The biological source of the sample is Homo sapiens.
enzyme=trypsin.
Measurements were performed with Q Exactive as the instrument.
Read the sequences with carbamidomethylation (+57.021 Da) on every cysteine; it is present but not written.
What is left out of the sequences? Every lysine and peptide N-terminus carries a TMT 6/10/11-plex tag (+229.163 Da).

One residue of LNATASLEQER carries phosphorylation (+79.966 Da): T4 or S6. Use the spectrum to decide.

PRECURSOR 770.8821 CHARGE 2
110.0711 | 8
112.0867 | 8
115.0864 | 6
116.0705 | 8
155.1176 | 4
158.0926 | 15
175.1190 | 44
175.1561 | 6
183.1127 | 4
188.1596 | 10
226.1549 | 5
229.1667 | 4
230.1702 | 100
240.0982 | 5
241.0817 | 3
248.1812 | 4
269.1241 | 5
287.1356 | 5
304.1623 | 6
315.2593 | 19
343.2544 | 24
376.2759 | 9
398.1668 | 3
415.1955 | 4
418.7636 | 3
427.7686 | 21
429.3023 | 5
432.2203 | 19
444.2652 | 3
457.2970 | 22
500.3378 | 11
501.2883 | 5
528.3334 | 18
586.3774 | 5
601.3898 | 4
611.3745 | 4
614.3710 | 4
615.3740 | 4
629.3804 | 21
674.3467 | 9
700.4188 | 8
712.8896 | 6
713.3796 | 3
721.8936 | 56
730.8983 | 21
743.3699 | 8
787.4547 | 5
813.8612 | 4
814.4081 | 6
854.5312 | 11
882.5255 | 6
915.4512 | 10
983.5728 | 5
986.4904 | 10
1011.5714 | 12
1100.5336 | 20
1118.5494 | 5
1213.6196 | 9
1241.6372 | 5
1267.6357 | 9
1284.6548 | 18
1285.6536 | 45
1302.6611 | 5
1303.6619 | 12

b4 at 629.3804 and b5 at 700.4188 can be matched with the modification on S6, but not with it on T4. S6 is the modified position, so the peptide reads LNATAS(+79.97)LEQER.

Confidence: firm
Explained peaks: imm(R-NH3) (112.09), y1-NH3 (158.09), y1 (175.12), whole tag (230.17), y2-NH3 (287.14), y2 (304.16), a1 (315.26), b1 (343.25), y3-NH3 (415.20), a2 (429.30), y3 (432.22), b2 (457.30), a3 (500.34), b3 (528.33), a4 (601.39), b4-H2O (611.37), b4 (629.38), y5 (674.35), b5 (700.42), parent-H3PO4²⁺ (721.89), y6-H3PO4 (743.37), y7-H3PO4 (814.41), b7-H3PO4 (882.53), y8-H3PO4 (915.45), y9-H3PO4 (986.49), b8-H3PO4 (1011.57), y10-H3PO4 (1100.53)